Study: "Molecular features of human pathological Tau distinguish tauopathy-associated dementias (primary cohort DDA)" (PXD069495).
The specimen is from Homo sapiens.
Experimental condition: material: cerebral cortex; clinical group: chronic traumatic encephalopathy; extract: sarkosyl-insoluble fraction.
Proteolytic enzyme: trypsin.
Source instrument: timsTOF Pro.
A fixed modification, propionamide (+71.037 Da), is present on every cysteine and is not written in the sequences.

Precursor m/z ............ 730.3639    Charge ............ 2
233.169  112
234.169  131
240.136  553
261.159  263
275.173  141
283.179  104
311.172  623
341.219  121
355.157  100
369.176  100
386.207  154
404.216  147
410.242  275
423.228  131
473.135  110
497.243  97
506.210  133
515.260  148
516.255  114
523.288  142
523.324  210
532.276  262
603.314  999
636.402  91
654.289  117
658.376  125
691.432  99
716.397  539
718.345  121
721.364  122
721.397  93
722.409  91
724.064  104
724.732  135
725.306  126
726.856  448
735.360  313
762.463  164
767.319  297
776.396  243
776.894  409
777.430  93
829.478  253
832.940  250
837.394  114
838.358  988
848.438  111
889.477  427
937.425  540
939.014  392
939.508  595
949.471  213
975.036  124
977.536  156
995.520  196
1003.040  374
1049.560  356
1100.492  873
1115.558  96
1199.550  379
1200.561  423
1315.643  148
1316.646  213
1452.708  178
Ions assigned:
233.169  a2
261.159  b2
506.210  y4
523.288  b4
721.364  parent-18^2
767.319  y6
838.358  y7
937.425  y8
1100.492  y9
1199.550  y10
1200.561  y10 isotope
Best candidate: FLVYVANFDEKD [0.99]
Elemental formula: C69H98N14O21
Calculated mass: 1458.7031 Da
Backbone bonds with an ion: 6 of 11
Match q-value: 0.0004
From protein: Rab GDP dissociation inhibitor beta (GDI2, P50395)
Termini: one end was not made by the enzyme